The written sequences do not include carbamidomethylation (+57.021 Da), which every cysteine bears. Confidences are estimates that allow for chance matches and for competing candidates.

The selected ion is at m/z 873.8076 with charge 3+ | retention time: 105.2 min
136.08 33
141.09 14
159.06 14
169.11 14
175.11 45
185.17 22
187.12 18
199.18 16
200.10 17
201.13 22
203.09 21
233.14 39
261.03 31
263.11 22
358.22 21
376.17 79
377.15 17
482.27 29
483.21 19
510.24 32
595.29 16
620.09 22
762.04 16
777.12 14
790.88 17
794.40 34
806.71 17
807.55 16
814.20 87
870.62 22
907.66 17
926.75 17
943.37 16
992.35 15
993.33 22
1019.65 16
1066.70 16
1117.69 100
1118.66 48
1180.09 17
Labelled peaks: y1+ 175.11; y4++ 263.11; y5+ 595.29; y8+ 794.40; y11+ 1117.69; y16++ 814.20; y17++ 870.62; y19++ 992.35; y22++ 1180.09; b2+ 261.03; b3+ 376.17; b8+ 993.33; b3-H2O+ 358.22; a2+ 233.14; b3+ iso1 377.15; y11+ iso1 1118.66
Peptide: IFDLFDELPFAGHPIIGAAAVLHR [90%]
Mods: none | Chemical formula: C125H187N31O31 | Calculated monoisotopic mass: 2618.4009 Da | Precursor error: +0.0 ppm | Bond coverage: 10 of 23 | Order not shown by the fragments: I1-F2, L4-F5, D6-E7, P9-H13, P14-I16, G17-A19, V21-H23

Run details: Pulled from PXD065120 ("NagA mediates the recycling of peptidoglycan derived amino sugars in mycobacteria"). Biological source: Mycolicibacterium smegmatis. The sample: material: whole cells; medium: Middlebrook 7H9; time: mid-exponential phase (OD600 0.8); genotype: wild type. Proteins were proteolysed with trypsin. Source instrument: Orbitrap Fusion. The fragment scans are low resolution (about ±0.5 m/z).